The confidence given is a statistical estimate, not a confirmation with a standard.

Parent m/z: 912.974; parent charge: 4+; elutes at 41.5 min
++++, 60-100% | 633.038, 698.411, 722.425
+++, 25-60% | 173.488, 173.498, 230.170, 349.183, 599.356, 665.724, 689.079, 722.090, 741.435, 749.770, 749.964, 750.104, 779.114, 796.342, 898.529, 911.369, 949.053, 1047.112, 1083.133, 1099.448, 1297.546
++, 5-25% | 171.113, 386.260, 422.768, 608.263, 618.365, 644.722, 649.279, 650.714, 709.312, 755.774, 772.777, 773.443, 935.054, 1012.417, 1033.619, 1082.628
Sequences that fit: {"(tmt)-QEK(tmt)PAEK(tmt)PAETPVATSPTSTDSTSGDSSR": 0.99}
Mods: a TMT 6/10/11-plex tag on the N-terminus, a TMT 6/10/11-plex tag on K3 and a TMT 6/10/11-plex tag on K7
Monoisotopic mass: 3647.8735 Da
Explained intensity: 68%
Cleavages seen: 15 of 28
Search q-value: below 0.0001
Order taken from the database: Q1-K3, P4-K7, P8-E10, P12-V13, P17-T18, S24-D26, S27-R29
Annotated peaks: 171.11 (internal VA); 230.17 (intact tag); 349.18 (y3); 422.77 (b3 2+); 599.36 (b10 3+); 608.26 (y6); 633.04 (b11 3+); 649.28 (y13 2+); 698.41 (b13 3+); 709.31 (y7); 722.09 (b14 3+); 722.43 (b14 3+ M+1); 749.96 (b7 2+); 755.77 (b15 3+); 796.34 (y8); 898.53 (b10 2+); 911.37 (y9); 949.05 (b11 2+); 1012.42 (y10); 1047.11 (b13 2+); 1082.63 (b14 2+); 1083.13 (b14 2+ M+1); 1099.45 (y11); 1297.55 (y13)

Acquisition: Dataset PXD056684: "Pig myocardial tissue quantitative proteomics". Organism: Sus scrofa domesticus. The sample: strain: Large White; material: myocardial tissue. Peptides were produced with trypsin as the protease. Acquired on Orbitrap Fusion with HCD.